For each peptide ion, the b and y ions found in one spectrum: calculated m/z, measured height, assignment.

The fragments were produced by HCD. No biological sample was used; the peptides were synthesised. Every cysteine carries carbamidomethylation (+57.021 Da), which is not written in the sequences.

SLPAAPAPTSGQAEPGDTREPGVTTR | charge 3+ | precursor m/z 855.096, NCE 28
175.119 (I=191) y(1)
201.123 (I=721) b(2)
276.167 (I=31) y(2)
298.176 (I=598) b(3)
369.213 (I=1061) b(4)
377.214 (I=83) y(3)
440.250 (I=1814) b(5)
458.254 (I=14) y(8)++
476.283 (I=16) y(4)
508.778 (I=1752) y(9)++
537.303 (I=63) b(6)
566.291 (I=15) y(10)++
608.340 (I=85) b(7)
630.357 (I=479) y(6)
643.328 (I=944) y(12)++
707.850 (I=110) y(13)++
743.368 (I=205) y(14)++
807.398 (I=71) y(15)++
835.908 (I=279) y(16)++
879.424 (I=320) y(17)++
929.948 (I=184) y(18)++
978.474 (I=2498) y(19)++
1013.993 (I=571) y(20)++
1016.548 (I=617) y(9)
1062.519 (I=10000) y(21)++
1098.038 (I=901) y(22)++
1133.557 (I=529) y(23)++
1182.083 (I=816) y(24)++
1285.650 (I=114) y(12)

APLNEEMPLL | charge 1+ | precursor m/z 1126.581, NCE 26
342.239 (I=1370) y(3)
396.224 (I=629) b(4)
473.279 (I=914) y(4)
525.267 (I=1470) b(5)
654.309 (I=4004) b(6)
785.350 (I=10000) b(7)
845.407 (I=293) y(7)
882.403 (I=526) b(8)
995.487 (I=2029) b(9)

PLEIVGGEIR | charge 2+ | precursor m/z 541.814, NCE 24
175.119 (I=622) y(1)
211.144 (I=7007) b(2)
288.203 (I=1766) y(2)
315.682 (I=138) y(6)++
340.187 (I=7979) b(3)
417.246 (I=176) y(3)
453.271 (I=5591) b(4)
474.267 (I=1565) y(4)
493.287 (I=296) y(9)++
531.289 (I=10000) y(5)
552.339 (I=3625) b(5)
609.361 (I=492) b(6)
630.357 (I=8218) y(6)
743.441 (I=4646) y(7)
795.425 (I=611) b(8)
872.484 (I=9800) y(8)
985.568 (I=2063) y(9)